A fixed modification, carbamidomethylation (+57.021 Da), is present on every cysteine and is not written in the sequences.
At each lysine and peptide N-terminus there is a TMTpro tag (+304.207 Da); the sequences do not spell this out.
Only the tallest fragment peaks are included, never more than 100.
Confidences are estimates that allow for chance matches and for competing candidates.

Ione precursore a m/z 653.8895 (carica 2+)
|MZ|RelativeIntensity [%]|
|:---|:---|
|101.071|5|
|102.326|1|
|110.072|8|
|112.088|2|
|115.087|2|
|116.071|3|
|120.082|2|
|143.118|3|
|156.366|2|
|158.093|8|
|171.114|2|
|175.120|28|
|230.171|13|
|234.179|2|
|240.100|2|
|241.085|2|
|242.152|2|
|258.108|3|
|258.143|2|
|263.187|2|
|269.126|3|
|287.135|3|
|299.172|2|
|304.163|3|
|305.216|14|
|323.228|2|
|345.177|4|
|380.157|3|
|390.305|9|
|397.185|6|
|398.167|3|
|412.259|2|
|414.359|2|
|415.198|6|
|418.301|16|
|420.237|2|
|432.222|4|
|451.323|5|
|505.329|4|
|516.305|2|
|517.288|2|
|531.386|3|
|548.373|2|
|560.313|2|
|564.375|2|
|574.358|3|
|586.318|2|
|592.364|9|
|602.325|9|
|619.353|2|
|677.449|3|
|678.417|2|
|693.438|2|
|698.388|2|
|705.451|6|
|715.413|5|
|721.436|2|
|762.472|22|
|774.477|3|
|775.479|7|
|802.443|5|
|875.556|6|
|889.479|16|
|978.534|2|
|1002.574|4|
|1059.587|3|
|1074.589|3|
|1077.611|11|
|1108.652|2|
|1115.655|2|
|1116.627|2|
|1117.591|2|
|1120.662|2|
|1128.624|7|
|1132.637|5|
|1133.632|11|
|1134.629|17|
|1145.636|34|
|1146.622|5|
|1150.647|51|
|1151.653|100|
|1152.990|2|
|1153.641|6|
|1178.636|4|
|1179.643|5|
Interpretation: LSSIGIQER (confidence 99%)
Modified residues: only the fixed ones
Elemental formula: C50[13C]7H100N14[15N]2O18
Calculated mass: 1305.7577 Da
Mass error: +5.2 ppm
Share of listed intensity explained: 34%
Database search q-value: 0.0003
Protein match: Isoform 2 of Disks large-associated protein 4 (Dlgap4, B1AZP2-2)
Position in protein: 664-672
Protein's organism: Mus musculus
Precursor neutral mass: 1305.764 Da
Ions assigned: {"Imm-Q": 101.071, "Imm-R-NH3": 112.088, "y1-NH3+": 158.093, "y1+": 175.120, "y2-NH3+": 287.135, "internal-GIQ": 299.172, "y2+": 304.163, "tag ion": 305.216, "internal-SSIG": 345.177, "a1+": 390.305, "internal-IGIQ": 412.259, "y3-NH3+": 415.198, "b1+": 418.301, "y3+": 432.222, "b2+": 505.329, "a3+": 564.375, "b3-H2O+": 574.358, "b3+": 592.364, "y5+": 602.325, "y6-NH3+": 698.388, "b4+": 705.451, "y6+": 715.413, "b5+": 762.472, "y7+": 802.443, "b6+": 875.556, "y8+": 889.479}

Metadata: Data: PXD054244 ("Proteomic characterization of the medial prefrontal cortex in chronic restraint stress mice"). The sample is from Mus musculus. Medial prefrontal cortex lysed in SDS buffer with protease inhibitors, reduced with DTT, alkylated with iodoacetamide, acetone precipitated, digested, TMT labelled; LC-MS/MS on Orbitrap Fusion Lumos. Recorded for this sample: material: medial prefrontal cortex. Proteolysis: trypsin. The mass spectrometer used for acquisition was Orbitrap Fusion Lumos.